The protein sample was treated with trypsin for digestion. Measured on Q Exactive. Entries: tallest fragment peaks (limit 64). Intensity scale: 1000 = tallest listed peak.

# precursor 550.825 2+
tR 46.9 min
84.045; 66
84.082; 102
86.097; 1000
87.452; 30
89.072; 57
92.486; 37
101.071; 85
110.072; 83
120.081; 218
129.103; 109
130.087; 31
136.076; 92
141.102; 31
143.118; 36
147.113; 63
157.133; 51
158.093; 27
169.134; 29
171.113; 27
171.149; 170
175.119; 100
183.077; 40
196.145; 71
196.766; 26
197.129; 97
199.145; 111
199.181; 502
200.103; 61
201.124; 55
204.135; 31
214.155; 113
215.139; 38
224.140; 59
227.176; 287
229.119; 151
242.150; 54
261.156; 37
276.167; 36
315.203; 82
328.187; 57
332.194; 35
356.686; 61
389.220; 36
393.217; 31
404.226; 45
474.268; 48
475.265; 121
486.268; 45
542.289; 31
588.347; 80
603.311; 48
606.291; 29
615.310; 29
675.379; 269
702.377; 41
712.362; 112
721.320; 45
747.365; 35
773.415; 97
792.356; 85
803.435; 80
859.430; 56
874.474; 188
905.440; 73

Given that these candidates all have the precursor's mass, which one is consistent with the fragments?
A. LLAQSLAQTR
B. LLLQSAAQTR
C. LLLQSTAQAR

Answer: A (LLAQSLAQTR).

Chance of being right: 99%
What each peak is:
- Imm-Q-NH3, 84.045
- Imm-L/I, 86.097
- Imm-Q, 101.071
- y1-NH3, 158.093
- y1, 175.119
- a2, 199.181
- int. AQ, 200.103
- int. SL, 201.124
- b2, 227.176
- y2, 276.167
- y7-H2O++, 393.217
- y3, 404.226
- y4, 475.265
- y5, 588.347
- y6, 675.379
- y7, 803.435
- y8, 874.474